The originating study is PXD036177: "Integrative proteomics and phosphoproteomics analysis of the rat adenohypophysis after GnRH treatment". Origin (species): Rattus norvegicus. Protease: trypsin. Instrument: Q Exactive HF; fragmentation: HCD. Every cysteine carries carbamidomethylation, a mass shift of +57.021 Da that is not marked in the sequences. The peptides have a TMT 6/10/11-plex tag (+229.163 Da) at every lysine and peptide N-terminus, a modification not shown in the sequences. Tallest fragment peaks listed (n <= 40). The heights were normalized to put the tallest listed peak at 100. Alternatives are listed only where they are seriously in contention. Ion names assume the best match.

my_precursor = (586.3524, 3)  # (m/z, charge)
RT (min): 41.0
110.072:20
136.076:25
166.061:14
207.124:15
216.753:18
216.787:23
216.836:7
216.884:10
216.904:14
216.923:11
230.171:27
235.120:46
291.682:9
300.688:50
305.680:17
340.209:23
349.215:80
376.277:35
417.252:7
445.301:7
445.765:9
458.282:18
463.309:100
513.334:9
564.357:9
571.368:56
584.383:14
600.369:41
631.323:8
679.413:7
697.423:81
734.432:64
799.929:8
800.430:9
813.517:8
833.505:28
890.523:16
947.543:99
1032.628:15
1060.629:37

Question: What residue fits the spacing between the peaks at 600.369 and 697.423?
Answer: The gap equals 97.054 and corresponds to proline (P), which has a residue mass of 97.053.

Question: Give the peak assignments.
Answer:
* 376.28 = y1
* 463.31 = y2
* 600.37 = y3
* 300.69 = y3^2+
* 697.42 = y4
* 349.22 = y4^2+
* 458.28 = b2
* 571.37 = b3
* 734.43 = b4
* 833.51 = b5
* 890.52 = b6
* 947.54 = b7
* 1060.63 = b8
* 445.30 = y2-H2O
* 291.68 = y3-H2O^2+
* 679.41 = y4-H2O
* 340.21 = y4-H2O^2+
* 1032.63 = a8
* 207.12 = int PH-CO
* 235.12 = int PH
* 110.07 = Imm-H
* 136.08 = Imm-Y
* 230.17 = whole tag

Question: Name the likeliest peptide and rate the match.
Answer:
1. DLIYVGGLPHSK (confident, 99%)

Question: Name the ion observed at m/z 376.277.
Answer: The identity of the m/z 376.277 peak is y1: the last residue (K), charge 1+.

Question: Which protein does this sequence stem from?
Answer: Basement membrane-specific heparan sulfate proteoglycan core protein (Lama1, D4A409), residues 2439 to 2450; number of other genes with the same peptide: 1.

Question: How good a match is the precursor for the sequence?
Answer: Theoretical m/z = 586.3502, thus error = +3.7 ppm.